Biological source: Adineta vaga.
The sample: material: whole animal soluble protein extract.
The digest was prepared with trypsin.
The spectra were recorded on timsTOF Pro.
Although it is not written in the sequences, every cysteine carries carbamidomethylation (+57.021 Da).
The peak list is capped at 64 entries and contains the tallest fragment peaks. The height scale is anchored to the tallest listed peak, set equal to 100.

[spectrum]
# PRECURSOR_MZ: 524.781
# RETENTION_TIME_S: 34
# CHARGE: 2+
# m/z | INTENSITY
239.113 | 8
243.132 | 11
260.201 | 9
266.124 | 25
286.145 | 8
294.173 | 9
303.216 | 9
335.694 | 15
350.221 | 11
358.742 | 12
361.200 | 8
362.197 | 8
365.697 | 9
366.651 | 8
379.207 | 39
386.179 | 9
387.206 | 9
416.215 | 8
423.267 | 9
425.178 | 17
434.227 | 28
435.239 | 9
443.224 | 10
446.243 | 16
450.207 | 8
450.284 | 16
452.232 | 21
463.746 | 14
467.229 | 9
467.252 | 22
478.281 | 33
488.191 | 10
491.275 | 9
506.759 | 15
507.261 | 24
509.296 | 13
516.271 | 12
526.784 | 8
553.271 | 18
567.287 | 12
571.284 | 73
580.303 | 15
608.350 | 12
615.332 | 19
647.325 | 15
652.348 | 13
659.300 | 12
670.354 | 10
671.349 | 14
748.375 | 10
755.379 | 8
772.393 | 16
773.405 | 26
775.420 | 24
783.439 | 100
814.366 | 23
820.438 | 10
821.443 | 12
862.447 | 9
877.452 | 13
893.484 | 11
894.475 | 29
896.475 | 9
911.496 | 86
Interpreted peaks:
ion	m/z
y4	434.227
y5	571.284
y5++	286.145
y6	670.354
y7	783.439
y8	911.496
b2	266.124
b3	379.207
b4	478.281
b5	615.332
b7	773.405
b7++	387.206
y4-H2O	416.215
y5-H2O	553.271
y6-H2O	652.348
y8-H2O	893.484
y8-NH3	894.475
b3-H2O	361.200
a4	450.284
prec-NH3++	516.271
internal HT	239.113
internal LVH	350.221
internal HTGE	425.178
Assignment: HQLVHTGEK
Est. probability: 99%
PTMs: none | Elemental formula: C45H73N15O14 | Matched intensity: 54% | Backbone bonds with an ion: 6 of 8